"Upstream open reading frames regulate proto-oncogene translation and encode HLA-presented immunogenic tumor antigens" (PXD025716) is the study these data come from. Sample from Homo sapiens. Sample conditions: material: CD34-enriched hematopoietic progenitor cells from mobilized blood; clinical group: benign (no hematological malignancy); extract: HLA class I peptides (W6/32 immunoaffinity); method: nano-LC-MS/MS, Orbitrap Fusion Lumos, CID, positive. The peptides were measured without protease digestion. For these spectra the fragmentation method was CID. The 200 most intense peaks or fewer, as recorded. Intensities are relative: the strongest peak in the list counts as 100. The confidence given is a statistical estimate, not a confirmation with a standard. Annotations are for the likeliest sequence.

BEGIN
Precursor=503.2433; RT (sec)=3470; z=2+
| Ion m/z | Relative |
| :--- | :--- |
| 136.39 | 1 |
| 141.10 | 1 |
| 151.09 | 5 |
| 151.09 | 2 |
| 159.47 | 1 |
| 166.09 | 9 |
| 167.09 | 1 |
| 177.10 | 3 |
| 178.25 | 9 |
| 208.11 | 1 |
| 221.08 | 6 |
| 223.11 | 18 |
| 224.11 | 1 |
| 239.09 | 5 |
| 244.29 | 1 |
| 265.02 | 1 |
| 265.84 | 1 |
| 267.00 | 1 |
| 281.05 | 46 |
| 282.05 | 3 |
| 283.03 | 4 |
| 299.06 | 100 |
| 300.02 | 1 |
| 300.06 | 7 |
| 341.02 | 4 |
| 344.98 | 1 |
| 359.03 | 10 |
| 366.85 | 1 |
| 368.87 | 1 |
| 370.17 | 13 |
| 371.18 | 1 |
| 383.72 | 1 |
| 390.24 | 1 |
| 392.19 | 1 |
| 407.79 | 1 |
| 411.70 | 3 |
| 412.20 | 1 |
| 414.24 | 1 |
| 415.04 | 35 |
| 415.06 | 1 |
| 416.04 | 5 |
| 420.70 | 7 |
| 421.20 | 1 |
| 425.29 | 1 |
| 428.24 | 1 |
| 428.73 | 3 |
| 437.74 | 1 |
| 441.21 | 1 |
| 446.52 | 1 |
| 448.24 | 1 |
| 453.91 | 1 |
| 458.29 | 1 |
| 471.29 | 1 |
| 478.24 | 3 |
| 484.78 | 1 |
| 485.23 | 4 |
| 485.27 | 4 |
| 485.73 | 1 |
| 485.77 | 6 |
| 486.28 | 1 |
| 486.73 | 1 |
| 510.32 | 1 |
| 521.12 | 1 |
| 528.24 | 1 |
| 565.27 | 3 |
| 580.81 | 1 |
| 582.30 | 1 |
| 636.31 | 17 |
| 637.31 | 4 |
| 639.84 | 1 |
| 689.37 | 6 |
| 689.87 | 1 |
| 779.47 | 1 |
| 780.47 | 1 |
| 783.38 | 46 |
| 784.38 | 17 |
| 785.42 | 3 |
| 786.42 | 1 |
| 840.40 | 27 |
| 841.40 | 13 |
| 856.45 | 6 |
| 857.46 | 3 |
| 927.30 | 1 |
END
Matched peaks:
166.09 → y1+
223.11 → y2+
370.17 → y3+
441.21 → y4+
528.24 → y5+
478.24 → b4+
565.27 → b5+
636.31 → b6+
783.38 → b7+
392.19 → b7++
840.40 → b8+
420.70 → b8++
411.70 → b8-H2O++
167.09 → y1+ iso1
224.11 → y2+ iso1
371.18 → y3+ iso1
412.20 → b8-H2O++ iso1
421.20 → b8++ iso1
637.31 → b6+ iso1
784.38 → b7+ iso1
841.40 → b8+ iso1
Best hit: RYSASAFGF
Probability correct: 0.99
Other possibilities: -
Calculated mass: 1004.4716 Da | Mass error: +0.5 ppm | Explained intensity: 38% | Bond coverage: 5 of 8 | Protein: Transmembrane protein 163 (TMEM163, Q8TC26) | Protein positions: 113-121 | Precursor neutral mass: 1004.472 Da